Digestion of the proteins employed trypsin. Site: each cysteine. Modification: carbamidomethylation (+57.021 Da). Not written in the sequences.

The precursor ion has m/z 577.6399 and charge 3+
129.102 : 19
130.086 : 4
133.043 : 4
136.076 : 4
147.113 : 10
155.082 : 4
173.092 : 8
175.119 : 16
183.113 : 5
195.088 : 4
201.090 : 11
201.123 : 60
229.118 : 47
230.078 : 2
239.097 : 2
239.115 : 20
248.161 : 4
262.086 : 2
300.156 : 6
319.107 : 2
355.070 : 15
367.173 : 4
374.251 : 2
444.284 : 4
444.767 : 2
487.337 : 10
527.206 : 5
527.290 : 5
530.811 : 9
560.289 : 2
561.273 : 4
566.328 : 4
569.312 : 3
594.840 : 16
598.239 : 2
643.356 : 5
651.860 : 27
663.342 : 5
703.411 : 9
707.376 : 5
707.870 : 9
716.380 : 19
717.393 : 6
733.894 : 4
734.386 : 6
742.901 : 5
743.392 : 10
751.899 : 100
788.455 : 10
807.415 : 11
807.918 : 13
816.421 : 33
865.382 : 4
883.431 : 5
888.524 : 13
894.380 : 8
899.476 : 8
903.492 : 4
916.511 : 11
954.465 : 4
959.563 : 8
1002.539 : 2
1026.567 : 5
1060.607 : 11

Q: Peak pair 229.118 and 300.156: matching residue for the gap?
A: The two peaks differ by 71.038; this matches alanine (A), residue mass 71.037.

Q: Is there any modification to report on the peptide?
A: Modifications to report: none.

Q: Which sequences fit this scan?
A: VEAENGATAGKTDLAKR
Estimated confidence: 0.99
Next best: none

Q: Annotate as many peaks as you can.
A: y1 +R 175.119, y3 +AK 374.251, y4 +L 487.337, y6 +TD 703.411, y8 +GK 888.524, y8++ 444.767, y9 +A 959.563, y10 +T 1060.607, y10++ 530.811, y11++ +A 566.328, y12++ +G 594.840, y13++ +N 651.860, y14++ +E 716.380, y15++ +A 751.899, y16++ +E 816.421, b2 +VE 229.118, b3 +A 300.156, y14-H2O++ 707.376, y14-NH3++ 707.870, y15-H2O++ 742.901, y15-NH3++ 743.392, y16-H2O++ 807.415, a2 201.123, int. AT-H2O 155.082, int. AT 173.092, y16-H2O++ isotope 807.918

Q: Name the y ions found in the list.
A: y1, y3, y4, y6, y8, y9, y10, y11, y12, y13, y14, y15 and y16.

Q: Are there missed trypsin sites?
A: 2, on the C-terminal side of K11 and K16.

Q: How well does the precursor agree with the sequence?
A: Calculated m/z 577.6392 implies an error of +1.2 ppm.